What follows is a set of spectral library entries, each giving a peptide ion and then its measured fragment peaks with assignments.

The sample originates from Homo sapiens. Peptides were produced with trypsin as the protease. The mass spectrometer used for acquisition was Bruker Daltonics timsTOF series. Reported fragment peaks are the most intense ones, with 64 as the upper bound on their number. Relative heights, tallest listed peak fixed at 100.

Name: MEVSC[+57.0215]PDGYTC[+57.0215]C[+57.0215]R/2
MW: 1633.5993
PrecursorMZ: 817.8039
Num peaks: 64
233.09 3 a2
261.09 38 b2
319.13 2
343.13 2
347.14 3 int. VSC[+57.0215]
360.16 41 b3
401.16 2
419.20 4 a4
421.12 8
429.18 3 b4-H2O
430.19 3
431.17 2
446.20 5
447.19 20 b4
447.68 2
462.15 3
464.21 6
467.22 2
476.18 3 int. EVSC[+57.0215]
478.18 2
490.14 5
495.18 10 y3
504.25 2
508.15 10
514.19 2
514.69 4 y8++
515.10 2
516.21 3
561.21 5
572.18 3
579.22 15 a5
587.70 2
589.21 44 b5-H2O
594.71 32 y9++
596.22 30 y4
598.22 3
607.22 44 b5
609.22 9
621.23 2
638.22 3 y10++
638.73 8
675.24 3
679.76 2
687.76 31 y11++
718.85 3
752.28 4 y12++
759.29 14 y5
760.29 5
779.99 2
788.35 3
798.81 3
800.80 3
808.80 17 precursor-H2O++
810.29 3
820.38 2
876.33 4 b8
931.34 9 y7
1028.39 100 y8
1039.38 3 b9
1040.38 5
1188.42 19 y9
1190.41 3
1275.45 27 y10
1374.52 3 y11
Confidence in the match: 99%

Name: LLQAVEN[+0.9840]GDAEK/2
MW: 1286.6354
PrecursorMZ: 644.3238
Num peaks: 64
227.17 7 b2
242.15 12 int. LQ
271.15 8
347.19 10 y3
355.23 32 b3
373.17 4
382.20 5
398.27 7 a4
410.20 5
426.27 22 b4
432.20 4
447.26 5
460.16 6
462.22 10 y4
497.34 8
497.76 4
498.35 5
501.23 5 y5-H2O
509.26 5
519.24 40 y5
520.23 5
521.25 5
522.23 81 y10-H2O++
522.70 5
522.78 5
524.27 7
531.24 19 y10++
563.28 16
579.27 7 y11-NH3++
583.24 4
585.79 4
587.22 11
588.28 10
616.25 10 y6-H2O
617.19 6
617.24 6 y6-NH3
623.35 5
628.30 6
630.27 5
634.26 56 y6
634.33 9
635.35 6
654.38 5 b6
680.26 6
716.27 8
745.29 17 y7-H2O
760.32 5
763.31 95 y7
768.32 6
769.29 5
787.30 10
787.34 4
818.44 5
862.37 83 y8
880.34 4
915.37 5
919.49 15
933.41 100 y9
1032.55 7
1043.46 12 y10-H2O
1044.44 34 y10-NH3
1046.47 5
1061.46 67 y10
1174.56 7 y11
Confidence in the match: 99%